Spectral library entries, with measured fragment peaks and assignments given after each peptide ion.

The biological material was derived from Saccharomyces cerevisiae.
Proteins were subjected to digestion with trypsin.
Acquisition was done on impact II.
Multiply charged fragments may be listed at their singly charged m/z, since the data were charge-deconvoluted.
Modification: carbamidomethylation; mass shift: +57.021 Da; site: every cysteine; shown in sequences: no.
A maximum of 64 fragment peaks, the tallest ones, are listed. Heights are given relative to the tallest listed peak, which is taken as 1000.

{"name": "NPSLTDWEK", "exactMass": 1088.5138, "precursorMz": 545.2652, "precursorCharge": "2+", "peaks": [[1055.476,1000],[678.308,815,"y5"],[975.484,753,"y8"],[346.150,738],[308.157,555],[791.390,411,"y6"],[758.325,373],[878.434,366,"y7"],[462.234,341,"y3"],[671.405,304],[995.457,302],[400.156,272],[539.828,267],[577.264,260,"y4"],[519.226,257],[719.308,238],[298.179,237,"PSL internal"],[578.284,235],[202.131,233],[333.643,228],[773.381,228,"y6-18"],[212.105,227,"b2"],[277.154,215],[210.026,211],[371.088,211],[527.093,210],[282.114,201,"b3-17"],[409.198,198],[614.257,198],[428.216,193],[367.270,191],[438.182,186],[367.196,185],[562.208,185],[833.445,178],[733.303,173],[693.316,171],[317.190,166],[414.175,164],[229.126,161],[371.119,159],[244.165,154],[351.938,154],[289.146,151],[530.249,151],[388.900,149],[250.062,148],[435.703,148],[660.301,148,"y5-18"],[213.116,146],[228.535,146],[251.104,144],[318.028,144],[704.363,144],[353.068,143],[392.212,143],[280.056,141],[274.121,139],[844.432,139],[225.625,138],[383.570,134],[549.322,134],[224.136,133],[336.151,133]]}
Confidence in the match: 99%

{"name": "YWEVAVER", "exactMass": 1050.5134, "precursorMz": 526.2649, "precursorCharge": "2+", "peaks": [[702.375,1000,"y6"],[322.156,329,"a2"],[474.270,181,"y4"],[300.159,165],[350.147,157,"b2"],[573.334,146,"y5"],[888.455,142,"y7"],[751.372,137],[210.028,99],[652.302,97],[404.228,93],[356.144,86],[216.103,65],[413.190,64],[244.171,62],[1085.557,61],[288.135,57,"WE-28 internal"],[304.152,56],[340.151,56],[316.026,55],[280.035,51],[479.189,48,"b3"],[272.153,44],[282.181,43],[503.270,42],[1239.372,42],[299.104,41],[436.216,40,"y7-17^2"],[300.124,40],[316.128,40,"WE internal"],[590.297,40],[684.358,40,"y6-18"],[276.119,38],[556.280,38],[695.327,37],[689.345,36],[225.163,35],[310.989,33],[234.004,33],[270.129,33],[550.832,33],[685.372,33],[653.324,32],[702.311,32],[211.027,32],[376.209,31],[486.247,31],[386.215,31],[684.324,30],[225.109,30],[350.177,29],[389.166,29],[228.035,29],[629.364,29],[372.215,29],[205.036,28],[395.148,28],[534.790,28],[459.257,27],[546.267,27],[211.083,27],[808.389,27],[544.227,26],[476.278,26]]}
Confidence in the match: 95%

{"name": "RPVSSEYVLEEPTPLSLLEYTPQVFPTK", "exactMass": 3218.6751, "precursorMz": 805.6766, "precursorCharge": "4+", "peaks": [[918.467,1000,"b8"],[819.398,974,"b7"],[816.466,830,"y7"],[345.213,427,"y3"],[656.337,411,"b6"],[1031.550,263,"b9"],[492.281,250,"y4"],[890.468,248,"a8"],[263.137,245,"YV internal"],[325.184,196,"PQV internal"],[243.134,173,"LE internal"],[298.178,172,"PLS internal"],[591.348,152,"y5"],[472.254,146,"PQVF internal"],[280.167,146,"PLS-18 internal"],[653.388,144,"PLSLLE internal"],[376.221,138,"YVL internal"],[798.437,136],[1289.636,127,"b11"],[496.275,125,"PTPLS internal"],[1160.597,111,"b10"],[1209.615,101,"y10"],[573.300,97],[1834.005,92,"y16"],[486.296,91],[1080.557,90],[722.440,88],[259.092,87,"EE internal"],[899.484,85],[1003.562,84,"a9"],[1254.679,82],[235.146,79,"YV-28 internal"],[226.118,70,"PQ internal"],[1140.638,69],[372.180,69,"LEE internal"],[719.417,68,"y6"],[478.264,68],[475.284,66],[655.331,66],[248.165,64,"y2"],[792.400,60],[444.263,57],[580.794,57,"b10^2"],[391.199,56],[1275.681,56],[314.201,53],[738.401,53],[394.238,52],[427.240,52],[327.202,51,"y3-18"],[754.407,48],[393.251,48],[1289.651,48],[278.144,48],[229.126,46],[412.255,46],[688.362,46],[296.193,45],[210.029,45],[609.353,45],[563.364,43],[600.346,42],[342.210,41],[546.320,40]]}
Confidence in the match: 99%